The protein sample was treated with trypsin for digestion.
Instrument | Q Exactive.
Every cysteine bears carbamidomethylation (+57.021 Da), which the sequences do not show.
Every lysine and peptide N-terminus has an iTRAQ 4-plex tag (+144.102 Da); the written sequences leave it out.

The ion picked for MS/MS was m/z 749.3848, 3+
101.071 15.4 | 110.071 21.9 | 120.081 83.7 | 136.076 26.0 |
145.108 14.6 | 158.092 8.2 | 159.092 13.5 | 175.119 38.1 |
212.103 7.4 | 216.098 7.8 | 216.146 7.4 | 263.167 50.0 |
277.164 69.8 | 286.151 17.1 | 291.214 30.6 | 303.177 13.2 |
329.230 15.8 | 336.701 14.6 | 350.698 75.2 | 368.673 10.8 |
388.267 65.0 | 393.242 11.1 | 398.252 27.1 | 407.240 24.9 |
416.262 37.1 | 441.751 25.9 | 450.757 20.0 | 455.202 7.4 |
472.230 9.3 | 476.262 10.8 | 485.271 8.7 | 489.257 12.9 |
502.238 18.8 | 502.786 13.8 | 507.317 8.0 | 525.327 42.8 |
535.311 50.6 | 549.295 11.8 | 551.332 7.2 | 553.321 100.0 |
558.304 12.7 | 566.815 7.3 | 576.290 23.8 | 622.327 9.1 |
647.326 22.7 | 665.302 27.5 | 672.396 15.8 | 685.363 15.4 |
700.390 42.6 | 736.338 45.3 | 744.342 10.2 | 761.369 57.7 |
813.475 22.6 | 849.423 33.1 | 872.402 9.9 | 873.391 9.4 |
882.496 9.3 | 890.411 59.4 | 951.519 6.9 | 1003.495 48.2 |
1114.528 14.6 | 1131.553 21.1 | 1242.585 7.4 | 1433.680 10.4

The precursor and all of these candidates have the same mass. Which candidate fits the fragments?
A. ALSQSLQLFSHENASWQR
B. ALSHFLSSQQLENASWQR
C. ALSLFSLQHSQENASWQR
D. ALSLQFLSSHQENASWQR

Choose B, ALSHFLSSQQLENASWQR. b and y ions matched: 10 for A, 22 for B, 11 for C and 12 for D.

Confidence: 99%
Ion assignments: {"y1": 175.119, "y2": 303.177, "y3": 489.257, "y4": 576.290, "y5": 647.326, "y6": 761.369, "y7": 890.411, "y8": 1003.495, "y9": 1131.553, "y12": 1433.680, "b1": 216.146, "b2": 329.230, "b3": 416.262, "b4": 553.321, "b4 2+": 277.164, "b5": 700.390, "b5 2+": 350.698, "b6": 813.475, "b6 2+": 407.240, "b7 2+": 450.757, "b9 2+": 558.304, "b10 2+": 622.327, "y1-NH3": 158.092, "y2-NH3": 286.151, "y3-NH3": 472.230, "y6-NH3": 744.342, "y7-H2O": 872.402, "y7-NH3": 873.391, "y9-NH3": 1114.528, "y10-NH3": 1242.585, "b3-H2O": 398.252, "b4-H2O": 535.311, "b7-H2O": 882.496, "b7-H2O 2+": 441.751, "b8-H2O 2+": 485.271, "b9-H2O 2+": 549.295, "a3": 388.267, "a4": 525.327, "a5": 672.396, "int(SQ)": 216.098, "immonium Q": 101.071, "immonium H": 110.071, "immonium F": 120.081, "immonium W": 159.092, "tag ion": 145.108}